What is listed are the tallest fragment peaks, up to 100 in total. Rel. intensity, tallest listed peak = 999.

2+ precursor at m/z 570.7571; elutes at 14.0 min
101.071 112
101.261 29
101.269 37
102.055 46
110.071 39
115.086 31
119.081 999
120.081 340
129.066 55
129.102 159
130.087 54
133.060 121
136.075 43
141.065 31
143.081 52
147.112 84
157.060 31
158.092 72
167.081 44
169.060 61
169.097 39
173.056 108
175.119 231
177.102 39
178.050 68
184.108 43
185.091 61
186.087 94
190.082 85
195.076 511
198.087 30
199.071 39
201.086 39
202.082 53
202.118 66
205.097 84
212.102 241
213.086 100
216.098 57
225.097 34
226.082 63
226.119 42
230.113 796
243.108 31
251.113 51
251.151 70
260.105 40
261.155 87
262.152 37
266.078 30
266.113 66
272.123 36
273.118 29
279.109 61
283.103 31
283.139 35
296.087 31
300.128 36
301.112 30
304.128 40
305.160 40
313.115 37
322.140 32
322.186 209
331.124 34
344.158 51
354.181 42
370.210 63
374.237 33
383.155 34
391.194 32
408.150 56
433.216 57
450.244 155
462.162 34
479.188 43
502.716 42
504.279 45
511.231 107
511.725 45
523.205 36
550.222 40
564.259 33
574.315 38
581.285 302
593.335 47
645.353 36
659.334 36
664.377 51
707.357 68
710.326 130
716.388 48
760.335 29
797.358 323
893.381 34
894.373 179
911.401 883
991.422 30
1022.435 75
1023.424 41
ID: TQNSEMQFR
How sure: 99%
Modifications: none | Formula: C46H73N15O17S | Calculated mass: 1139.5030 Da | Cleavages seen: 7 of 8 | Protein's organism: Salmo salar | Precursor neutral mass: 1139.500 Da | Order not fixed by the main ion series: T1-Q2
Fragment assignments: 101.07 -> immonium Q | 102.06 -> immonium E | 120.08 -> immonium F | 158.09 -> y1-NH3+ | 175.12 -> y1+ | 202.08 -> internal-NS | 202.12 -> a2+ | 212.10 -> b2-H2O+ | 213.09 -> b2-NH3+ | 230.11 -> b2+ | 243.11 -> internal-QN | 260.11 -> internal-MQ | 305.16 -> y2-NH3+ | 313.12 -> internal-NSE-H2O | 322.19 -> y2+ | 331.12 -> internal-NSE | 344.16 -> b3+ | 433.22 -> y3-NH3+ | 450.24 -> y3+ | 462.16 -> internal-NSEM | 511.23 -> y8-H2O++ | 511.73 -> y8-NH3++ | 564.26 -> y4-NH3+ | 581.29 -> y4+ | 710.33 -> y5+ | 797.36 -> y6+ | 894.37 -> y7-NH3+ | 911.40 -> y7+ | 1022.44 -> y8-NH3+

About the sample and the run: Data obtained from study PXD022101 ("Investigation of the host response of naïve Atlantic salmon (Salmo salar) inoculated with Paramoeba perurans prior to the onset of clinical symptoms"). Organism(s): Salmo salar. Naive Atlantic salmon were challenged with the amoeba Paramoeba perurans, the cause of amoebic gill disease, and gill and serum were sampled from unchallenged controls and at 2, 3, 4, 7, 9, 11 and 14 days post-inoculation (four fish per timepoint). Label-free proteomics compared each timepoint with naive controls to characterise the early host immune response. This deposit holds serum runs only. Digestion protease: trypsin. How were the spectra acquired? On Q Exactive, using HCD.